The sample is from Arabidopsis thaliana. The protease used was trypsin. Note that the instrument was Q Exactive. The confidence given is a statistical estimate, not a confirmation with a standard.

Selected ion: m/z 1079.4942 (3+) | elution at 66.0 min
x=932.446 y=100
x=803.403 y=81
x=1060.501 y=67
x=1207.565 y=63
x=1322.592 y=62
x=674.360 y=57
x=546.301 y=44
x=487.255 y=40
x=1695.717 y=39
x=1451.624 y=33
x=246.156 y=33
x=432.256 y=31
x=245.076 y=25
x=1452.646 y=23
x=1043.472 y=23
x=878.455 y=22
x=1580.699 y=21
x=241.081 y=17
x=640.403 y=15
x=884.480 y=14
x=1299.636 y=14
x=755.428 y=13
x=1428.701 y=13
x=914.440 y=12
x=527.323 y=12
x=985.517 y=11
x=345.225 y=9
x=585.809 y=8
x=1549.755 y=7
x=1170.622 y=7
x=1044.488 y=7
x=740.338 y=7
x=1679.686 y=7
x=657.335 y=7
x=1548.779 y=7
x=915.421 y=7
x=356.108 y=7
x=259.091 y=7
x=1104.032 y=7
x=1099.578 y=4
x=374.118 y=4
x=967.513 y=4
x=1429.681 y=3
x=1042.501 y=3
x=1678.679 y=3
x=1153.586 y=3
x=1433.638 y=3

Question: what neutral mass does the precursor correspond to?
3235.461 Da, where the mass equals 3 times (m/z − 1.00728).

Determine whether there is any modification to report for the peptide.
No, none to report.

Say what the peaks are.
246.156 → y2 +AR
345.225 → y3 +V
432.256 → y4 +S
546.301 → y5 +N
674.360 → y6 +Q
803.403 → y7 +E
932.446 → y8 +E
1060.501 → y9 +Q
1207.565 → y10 +F
1322.592 → y11 +D
1451.624 → y12 +E
1580.699 → y13 +E
1695.717 → y14 +D
527.323 → b5
640.403 → b6 +L
755.428 → b7 +D
884.480 → b8 +E
985.517 → b9 +T
1099.578 → b10 +N
1170.622 → b11 +A
585.809 → b11(2+)
1299.636 → b12 +E
1428.701 → b13 +E
657.335 → y6-NH3
914.440 → y8-H2O
915.421 → y8-NH3
1042.501 → y9-H2O
1043.472 → y9-NH3
1433.638 → y12-H2O
1678.679 → y14-NH3
967.513 → b9-H2O
1153.586 → b11-NH3
241.081 → internal-EE-H2O
245.076 → internal-DE
259.091 → internal-EE
356.108 → internal-DEE-H2O
374.118 → internal-DEE

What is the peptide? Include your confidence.
1. GLIKDLDETNAEELDEEDFQEEQNSVAR | 0.99